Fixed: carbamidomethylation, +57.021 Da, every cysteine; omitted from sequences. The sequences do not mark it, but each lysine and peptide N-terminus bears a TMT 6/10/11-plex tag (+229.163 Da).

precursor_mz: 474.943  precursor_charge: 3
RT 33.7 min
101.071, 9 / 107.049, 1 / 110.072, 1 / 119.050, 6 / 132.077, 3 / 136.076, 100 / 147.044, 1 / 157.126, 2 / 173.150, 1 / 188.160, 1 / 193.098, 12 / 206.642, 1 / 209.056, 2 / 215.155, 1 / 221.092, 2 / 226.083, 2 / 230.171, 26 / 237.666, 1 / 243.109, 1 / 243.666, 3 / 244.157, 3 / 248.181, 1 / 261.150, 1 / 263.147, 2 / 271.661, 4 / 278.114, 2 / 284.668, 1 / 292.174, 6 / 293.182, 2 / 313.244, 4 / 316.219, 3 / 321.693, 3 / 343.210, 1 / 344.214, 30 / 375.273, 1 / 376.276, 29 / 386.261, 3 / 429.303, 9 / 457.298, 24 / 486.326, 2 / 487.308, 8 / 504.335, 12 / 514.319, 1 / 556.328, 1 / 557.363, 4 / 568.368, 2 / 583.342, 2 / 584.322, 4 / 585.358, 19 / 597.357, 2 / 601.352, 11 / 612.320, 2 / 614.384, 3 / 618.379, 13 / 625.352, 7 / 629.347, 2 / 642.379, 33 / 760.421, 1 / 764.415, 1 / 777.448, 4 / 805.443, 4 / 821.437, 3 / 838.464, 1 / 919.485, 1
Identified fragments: 376.28 y1 +K, 504.34 y2 +Q, 618.38 y3 +N, 838.46 y5 +GY, 344.21 b1 +N, 457.30 b2 +L, 585.36 b3 +Q, 642.38 b4 +G, 805.44 b5 +Y, 919.49 b6 +N, 486.33 y2-H2O, 487.31 y2-NH3, 244.16 y2-NH3^2, 601.35 y3-NH3, 764.42 y4-NH3, 821.44 y5-NH3, 625.35 b4-NH3, 316.22 a1, 429.30 a2, 557.36 a3, 614.38 a4, 777.45 a5, 193.10 int. GY-CO, 221.09 int. GY, 243.11 int. NQ, 278.11 int. YN, 101.07 imm Q, 136.08 imm Y, 230.17 intact tag
Possible peptides:
1) NLQGYNQK	very high, 99%
PTMs: only the fixed ones
Matched intensity: 83%
Bonds covered: 7 of 7
Residues the ladder does not order: none

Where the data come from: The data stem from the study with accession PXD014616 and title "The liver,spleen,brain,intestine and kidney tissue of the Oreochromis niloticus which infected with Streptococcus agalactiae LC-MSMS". Organism of origin: Oreochromis niloticus niloticus. Nile tilapia were infected with a virulent Streptococcus agalactiae strain (HN016) or its attenuated passage-derived strain (YM001), alongside uninfected controls, to study how the pathogen causes acute meningitis. Host tissues were analysed by TMT-labelled quantitative proteomics with high-pH peptide fractionation. Recorded for this sample: fraction: 5. Enzymatic digestion was performed using trypsin. MS/MS on Q Exactive, fragmentation by HCD.